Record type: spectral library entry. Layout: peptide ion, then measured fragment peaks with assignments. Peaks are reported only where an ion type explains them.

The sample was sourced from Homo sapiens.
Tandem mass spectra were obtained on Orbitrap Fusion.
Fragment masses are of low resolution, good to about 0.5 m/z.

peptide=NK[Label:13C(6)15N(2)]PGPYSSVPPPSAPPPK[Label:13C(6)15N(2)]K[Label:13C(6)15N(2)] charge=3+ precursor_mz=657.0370
  155.2 (13) y1
  233.1 (7) b2-H2O
  273.3 (6) y2-H2O
  274.2 (10) y2-NH3
  291.2 (18) y2
  331.2 (11) b3-NH3
  348.2 (7) b3
  387.2 (18) b4-H2O
  419.4 (23) y8++
  467.9 (74) y9++
  484.3 (12) b5-H2O
  485.2 (25) y4 or b5-NH3
  502.2 (20) b5
  503.4 (9) b5 M+1
  516.4 (100) y10++
  582.4 (61) y5
  583.4 (12) y5 M+1
  653.4 (10) y6
  740.4 (13) y7
  821.3 (19) b8-H2O
  837.4 (49) y8
  838.4 (21) y8 M+1
  908.5 (12) b18++
  920.4 (8) b9-H2O
  934.6 (52) y9
  935.5 (20) y9 M+1
  938.5 (36) b9
  939.4 (15) b9 M+1
  1031.6 (53) y10
  1032.5 (22) y10 M+1
Confidence in the match: high, 99%

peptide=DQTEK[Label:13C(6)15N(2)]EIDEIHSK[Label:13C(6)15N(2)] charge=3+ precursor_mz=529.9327
  137.1 (100) y1-H2O
  155.1 (21) y1
  173.1 (57) b3++
  242.1 (30) y2
  244.1 (25) b2
  379.2 (38) y3
  425.4 (12) y7++
  492.3 (21) y4
  557.9 (17) y9++
  621.4 (20) y5
  736.3 (42) y6
  737.3 (14) y6 M+1
  739.3 (14) b6
  849.5 (24) y7
  978.5 (22) y8
  979.4 (12) y8 M+1
Confidence in the match: high, 99%

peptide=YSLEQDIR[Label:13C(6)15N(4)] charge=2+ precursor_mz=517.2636
  167.1 (6) y1-H2O
  185.1 (25) y1
  223.1 (39) a2
  233.1 (12) b2-H2O
  251.1 (21) b2
  280.2 (4) y2-H2O
  298.2 (100) y2
  346.1 (7) b3-H2O
  395.3 (5) y3-H2O
  413.2 (9) y3
  523.3 (4) y4-H2O
  524.3 (5) y4-NH3
  541.3 (31) y4
  542.2 (7) y4 M+1
  652.2 (12) y5-H2O
  670.3 (46) y5
  671.3 (16) y5 M+1
  783.4 (43) y6
  784.4 (19) y6 M+1
  852.4 (6) y7-H2O
  870.4 (59) y7
  871.4 (29) y7 M+1
Confidence in the match: high, 99%

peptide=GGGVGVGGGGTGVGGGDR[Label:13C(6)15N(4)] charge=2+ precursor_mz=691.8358
  172.1 (4) b3
  185.1 (12) y1
  243.1 (14) a4
  271.1 (6) b4
  282.2 (4) y2-H2O
  283.1 (6) y2-NH3
  300.2 (17) y2
  328.2 (15) b5
  357.1 (4) y3
  399.2 (13) a6
  409.2 (8) b6-H2O
  410.3 (3) b6-H2O M+1
  414.3 (3) y4
  427.2 (3) b6
  456.3 (4) a7
  466.2 (6) b7-H2O
  471.3 (14) y5
  627.4 (9) y7
  628.4 (3) y7 M+1
  682.6 (13) parent-H2O++
  728.3 (4) y8
  785.4 (8) y9
  842.4 (8) y10
  899.4 (23) y11
  900.5 (8) y11 M+1
  938.5 (6) y12-H2O
  956.4 (100) y12
  957.4 (36) y12 M+1
  1055.5 (12) y13
  1056.5 (5) y13 M+1
  1112.5 (33) y14
  1113.5 (14) y14 M+1
Confidence in the match: high, 99%

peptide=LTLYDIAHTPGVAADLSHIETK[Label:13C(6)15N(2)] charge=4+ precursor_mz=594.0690
  187.1 (100) a2
  197.1 (28) b2-H2O
  215.1 (49) b2
  238.2 (8) y2-H2O
  239.1 (17) y2-NH3
  256.2 (32) y2
  310.2 (21) b3-H2O
  318.3 (7) y5++
  367.2 (11) y3-H2O
  385.2 (10) y3
  418.3 (9) y7++
  498.3 (15) y4
  511.4 (14) y9++
  596.4 (10) y11++
  635.4 (18) y5
  636.4 (7) y5 M+1
  673.5 (20) y13++
  701.3 (16) b6-H2O
  722.4 (27) y6
  723.5 (16) y6 M+1
  783.5 (10) y15-H2O++
  792.5 (10) y15++
  835.4 (19) y7
  836.4 (10) y7 M+1
  950.5 (24) y8
  1021.5 (28) y9
  1022.5 (14) y9 M+1
  1023.7 (14) y19++
  1092.5 (26) y10
  1093.5 (17) y10 M+1
  1191.6 (6) y11
  1248.6 (6) y12
  1345.7 (29) y13
  1346.7 (26) y13 M+1
Confidence in the match: high, 99%

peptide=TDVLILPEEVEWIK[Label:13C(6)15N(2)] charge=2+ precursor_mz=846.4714
  155.2 (17) y1
  199.1 (22) b2-H2O
  217.1 (54) b2
  298.2 (15) b3-H2O
  316.2 (100) b3
  401.3 (20) a4
  429.2 (61) b4
  454.3 (18) y3
  514.4 (15) a5
  524.4 (14) b5-H2O
  542.3 (25) b5
  583.3 (16) y4
  1037.5 (88) y8
  1038.6 (44) y8 M+1
  1150.6 (49) y9
  1151.6 (34) y9 M+1
  1263.7 (20) y10
Confidence in the match: high, 99%